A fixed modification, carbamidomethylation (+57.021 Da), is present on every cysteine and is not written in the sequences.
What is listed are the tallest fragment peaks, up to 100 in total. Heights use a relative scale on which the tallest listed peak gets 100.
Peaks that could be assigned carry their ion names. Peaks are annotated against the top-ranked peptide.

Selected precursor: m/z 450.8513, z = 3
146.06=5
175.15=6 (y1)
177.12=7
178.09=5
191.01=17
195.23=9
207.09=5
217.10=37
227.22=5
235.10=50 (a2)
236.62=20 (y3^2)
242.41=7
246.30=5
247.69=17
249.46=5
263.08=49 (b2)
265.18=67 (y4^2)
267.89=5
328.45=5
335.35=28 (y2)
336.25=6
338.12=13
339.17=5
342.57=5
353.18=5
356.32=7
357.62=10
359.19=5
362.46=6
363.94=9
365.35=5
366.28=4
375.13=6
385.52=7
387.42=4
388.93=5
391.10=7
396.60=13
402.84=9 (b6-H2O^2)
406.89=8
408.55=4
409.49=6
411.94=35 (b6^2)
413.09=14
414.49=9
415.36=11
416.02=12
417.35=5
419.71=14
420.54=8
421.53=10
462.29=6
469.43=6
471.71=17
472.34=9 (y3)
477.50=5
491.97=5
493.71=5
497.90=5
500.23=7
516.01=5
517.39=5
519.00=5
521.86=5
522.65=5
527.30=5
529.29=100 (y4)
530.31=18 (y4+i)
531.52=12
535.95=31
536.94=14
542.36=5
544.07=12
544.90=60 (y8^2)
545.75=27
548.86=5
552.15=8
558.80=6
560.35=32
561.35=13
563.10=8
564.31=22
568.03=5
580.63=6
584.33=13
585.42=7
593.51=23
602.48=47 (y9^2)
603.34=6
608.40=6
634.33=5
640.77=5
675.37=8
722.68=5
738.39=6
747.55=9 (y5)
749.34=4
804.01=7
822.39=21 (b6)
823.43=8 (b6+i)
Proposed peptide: FDFGHW(diox)GHCR
ID confidence: 85%
Lower-ranked matches: something else (prob. 15%)
PTMs: dioxidation on W6 | Calculated mass: 1349.5360 Da | Matched intensity: 42% | Precursor neutral mass: 1349.532 Da

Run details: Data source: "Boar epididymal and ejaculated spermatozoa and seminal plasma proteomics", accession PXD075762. Taxon: Sus scrofa domesticus. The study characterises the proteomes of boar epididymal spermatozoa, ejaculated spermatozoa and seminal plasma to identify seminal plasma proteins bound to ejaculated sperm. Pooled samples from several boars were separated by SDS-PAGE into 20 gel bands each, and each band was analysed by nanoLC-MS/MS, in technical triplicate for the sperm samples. SDS protein extraction, SDS-PAGE (4-20%) cut into 20 bands, in-gel digestion, C18 zip-tip cleanup; nanoLC (PepMap C18 50 cm, 90 min gradient) on LTQ Orbitrap Velos, positive DDA top-20 CID. Experimental condition: strain: Pietrain; material: ejaculated spermatozoa; health: mature fertile; fraction: gel band 19; extract: SDS extraction, SDS-PAGE in-gel tryptic digest. Digestion of the proteins employed trypsin. Fragmentation by CID; spectra measured on LTQ Orbitrap Velos. Fragment tolerance: 0.5 m/z.